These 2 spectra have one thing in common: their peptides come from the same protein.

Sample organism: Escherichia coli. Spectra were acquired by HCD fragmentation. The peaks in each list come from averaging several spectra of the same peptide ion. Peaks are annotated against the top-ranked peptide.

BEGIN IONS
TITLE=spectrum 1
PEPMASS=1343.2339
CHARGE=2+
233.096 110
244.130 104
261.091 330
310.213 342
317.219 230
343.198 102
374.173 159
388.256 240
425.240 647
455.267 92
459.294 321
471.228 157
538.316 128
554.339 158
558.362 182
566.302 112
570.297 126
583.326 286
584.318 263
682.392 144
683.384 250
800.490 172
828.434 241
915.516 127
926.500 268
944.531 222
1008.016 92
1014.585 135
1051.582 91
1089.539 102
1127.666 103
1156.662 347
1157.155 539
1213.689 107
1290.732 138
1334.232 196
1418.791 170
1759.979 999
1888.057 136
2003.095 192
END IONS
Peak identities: 317.219 (y3 +GIK), 388.256 (y4 +A), 459.294 (y5 +A), 558.362 (y6 +V), 800.490 (y8 +EI), 915.516 (y9 +D), 1014.585 (y10 +V), 1127.666 (y11 +I), 1290.732 (y12 +Y), 1418.791 (y13 +Q), 1759.979 (y16 +PMI), 1888.057 (y17 +K), 944.531 (y17++), 2003.095 (y18 +D), 1051.582 (y19++ +V), 1156.662 (y21++ +PI), 261.091 (b2 +EM), 374.173 (b3 +L), 471.228 (b4 +P), 584.318 (b5 +I), 683.384 (b6 +V), 926.500 (b8 +DK), 1008.016 (b17++), 566.302 (b5-H2O), 233.096 (a2), 1334.232 (precursor-H2O++), 244.130 (internal DK), 310.213 (internal PIV), 343.198 (internal VDK), 425.240 (internal PIVD), 455.267 (internal MLPI), 1157.155 (y21++ 13C)
Candidate: EMLPIVDKPMIQYIVDEIVAAGIK (prob. 0.99)

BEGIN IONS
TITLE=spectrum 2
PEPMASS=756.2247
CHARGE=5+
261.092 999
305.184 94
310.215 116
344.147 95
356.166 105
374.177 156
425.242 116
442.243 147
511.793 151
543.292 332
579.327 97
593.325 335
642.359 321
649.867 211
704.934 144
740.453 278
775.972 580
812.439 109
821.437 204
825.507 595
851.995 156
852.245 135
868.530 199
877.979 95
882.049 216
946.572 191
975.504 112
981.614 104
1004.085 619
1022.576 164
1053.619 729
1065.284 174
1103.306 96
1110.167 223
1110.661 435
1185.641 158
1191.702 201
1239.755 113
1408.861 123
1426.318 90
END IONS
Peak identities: 305.184 (y3 +ASK), 442.243 (y4 +H), 543.292 (y5 +T), 642.359 (y6 +V), 868.530 (y8 +LL), 981.614 (y9 +I), 1110.661 (y10 +E), 1408.861 (y13 +GIK), 704.934 (y13++), 740.453 (y14++ +A), 775.972 (y15++ +A), 825.507 (y16++ +V), 882.049 (y17++ +I), 946.572 (y18++ +E), 1004.085 (y19++ +D), 1053.619 (y20++ +V), 1110.167 (y21++ +I), 1191.702 (y22++ +Y), 1426.318 (y26++), 1065.284 (y29+++ +VDK), 261.092 (b2 +EM), 374.177 (b3 +L), 356.166 (b3-H2O), 310.215 (internal PIV), 344.147 (internal VDE), 425.242 (internal PIVD)
Candidate: EMLPIVDKPMIQYIVDEIVAAGIKEILLVTHASK (prob. 0.99)

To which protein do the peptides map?
UTP--glucose-1-phosphate uridylyltransferase (galF, P0AAB6).

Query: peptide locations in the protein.
EMLPIVDKPMIQYIVDEIVAAGIK (27-50), EMLPIVDKPMIQYIVDEIVAAGIKEILLVTHASK (27-60).

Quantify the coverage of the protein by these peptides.
34 of 297 residues (11%).